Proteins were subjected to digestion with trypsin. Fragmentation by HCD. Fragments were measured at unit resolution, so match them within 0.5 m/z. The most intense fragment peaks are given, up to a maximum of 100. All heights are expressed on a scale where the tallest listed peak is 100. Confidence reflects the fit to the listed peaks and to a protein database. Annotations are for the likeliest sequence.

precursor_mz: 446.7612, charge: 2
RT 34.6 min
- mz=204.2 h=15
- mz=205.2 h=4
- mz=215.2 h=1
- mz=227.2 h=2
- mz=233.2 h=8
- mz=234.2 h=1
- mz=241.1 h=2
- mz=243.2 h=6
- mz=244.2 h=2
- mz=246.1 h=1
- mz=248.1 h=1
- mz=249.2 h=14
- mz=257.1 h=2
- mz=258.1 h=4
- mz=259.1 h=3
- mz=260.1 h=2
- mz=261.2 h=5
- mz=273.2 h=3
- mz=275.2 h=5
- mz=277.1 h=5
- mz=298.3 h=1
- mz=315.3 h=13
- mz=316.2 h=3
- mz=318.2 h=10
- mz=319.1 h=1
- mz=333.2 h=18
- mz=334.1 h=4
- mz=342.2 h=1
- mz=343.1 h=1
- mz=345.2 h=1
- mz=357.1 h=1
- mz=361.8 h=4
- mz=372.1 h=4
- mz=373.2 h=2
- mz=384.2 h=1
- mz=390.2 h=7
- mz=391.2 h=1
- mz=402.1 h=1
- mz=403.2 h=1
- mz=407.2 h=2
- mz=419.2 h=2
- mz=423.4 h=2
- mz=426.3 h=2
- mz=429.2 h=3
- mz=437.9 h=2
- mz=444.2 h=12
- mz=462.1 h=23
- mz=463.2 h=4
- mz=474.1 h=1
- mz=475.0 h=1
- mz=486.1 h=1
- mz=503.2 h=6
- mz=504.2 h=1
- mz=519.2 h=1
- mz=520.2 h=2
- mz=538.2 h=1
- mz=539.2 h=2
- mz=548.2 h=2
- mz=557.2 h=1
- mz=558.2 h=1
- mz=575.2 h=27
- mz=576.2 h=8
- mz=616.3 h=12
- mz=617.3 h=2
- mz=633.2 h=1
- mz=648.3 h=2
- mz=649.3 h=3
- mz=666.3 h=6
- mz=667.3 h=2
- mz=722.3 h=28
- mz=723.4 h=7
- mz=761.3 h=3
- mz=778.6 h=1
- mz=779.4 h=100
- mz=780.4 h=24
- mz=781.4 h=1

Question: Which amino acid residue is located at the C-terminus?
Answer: K, lysine.

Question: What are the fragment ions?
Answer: y2 +QK at 275.2, y5 +ILD at 616.3, y6 +Y at 779.4, b2 +LY at 277.1, y2-H2O at 257.1, y2-NH3 at 258.1, a2 at 249.2, y5+i at 617.3, y6+i at 780.4

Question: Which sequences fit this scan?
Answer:
  LYILDQK (prob. 95%)

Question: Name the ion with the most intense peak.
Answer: The signal at m/z 779.4 is annotated y6: the last 6 residues (YILDQK), charge 1+.